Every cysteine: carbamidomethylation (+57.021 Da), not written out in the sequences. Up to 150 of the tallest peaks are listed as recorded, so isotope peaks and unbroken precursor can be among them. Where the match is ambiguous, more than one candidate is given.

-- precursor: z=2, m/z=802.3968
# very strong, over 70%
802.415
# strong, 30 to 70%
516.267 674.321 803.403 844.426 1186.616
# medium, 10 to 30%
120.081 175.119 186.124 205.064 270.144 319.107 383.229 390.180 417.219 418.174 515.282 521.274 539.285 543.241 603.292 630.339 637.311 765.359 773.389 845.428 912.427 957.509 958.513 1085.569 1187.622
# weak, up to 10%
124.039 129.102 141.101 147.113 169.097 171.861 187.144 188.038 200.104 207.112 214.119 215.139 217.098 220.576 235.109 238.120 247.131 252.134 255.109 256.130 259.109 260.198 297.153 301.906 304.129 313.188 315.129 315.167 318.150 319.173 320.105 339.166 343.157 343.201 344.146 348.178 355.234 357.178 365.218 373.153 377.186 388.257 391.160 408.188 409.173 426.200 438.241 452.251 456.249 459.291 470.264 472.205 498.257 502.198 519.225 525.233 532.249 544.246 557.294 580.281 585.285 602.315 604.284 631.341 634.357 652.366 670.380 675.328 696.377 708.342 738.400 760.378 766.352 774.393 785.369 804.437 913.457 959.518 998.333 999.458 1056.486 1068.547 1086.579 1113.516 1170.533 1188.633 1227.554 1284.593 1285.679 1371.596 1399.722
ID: GM(+15.99)NVTQLAVAADNQR, probability 99%
Modifications: oxidation on M2 | Elemental formula: C64H110N22O24S | Calculated monoisotopic mass: 1602.7784 Da | Precursor error: +0.4 ppm | Neutral mass: 1602.779 Da | Order taken from the database: G1-M2, N13-Q14
Peak annotations:
m/z 175.119: y1
m/z 186.124: NV-CO internal
m/z 205.064: b2
m/z 214.119: NV internal
m/z 255.109: b3-CH4SO
m/z 297.153: NVT-H2O internal
m/z 313.188: QLA internal
m/z 315.167: NVT internal
m/z 319.107: b3
m/z 355.234: LAVA internal
m/z 357.178: VAAD internal
m/z 390.180: a4
m/z 417.219: y3
m/z 418.174: b4
m/z 502.198: b5-NH3
m/z 519.225: b5
m/z 532.249: y4
m/z 603.292: y5
m/z 674.321: y6
m/z 675.328: y6 isotope
m/z 773.389: y7
m/z 774.393: y7 isotope
m/z 844.426: y8
m/z 845.428: y8 isotope
m/z 913.457: b9-NH3
m/z 957.509: y9
m/z 958.513: y9 isotope
m/z 959.518: y9 2nd isotope
m/z 1068.547: y10-NH3
m/z 1085.569: y10
m/z 1086.579: y10 isotope
m/z 1170.533: b12-NH3
m/z 1186.616: y11
m/z 1187.622: y11 isotope
m/z 1188.633: y11 2nd isotope
m/z 1284.593: b13-NH3
m/z 1285.679: y12
m/z 1399.722: y13

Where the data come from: Protease: trypsin. Data were collected with HCD fragmentation on Q Exactive.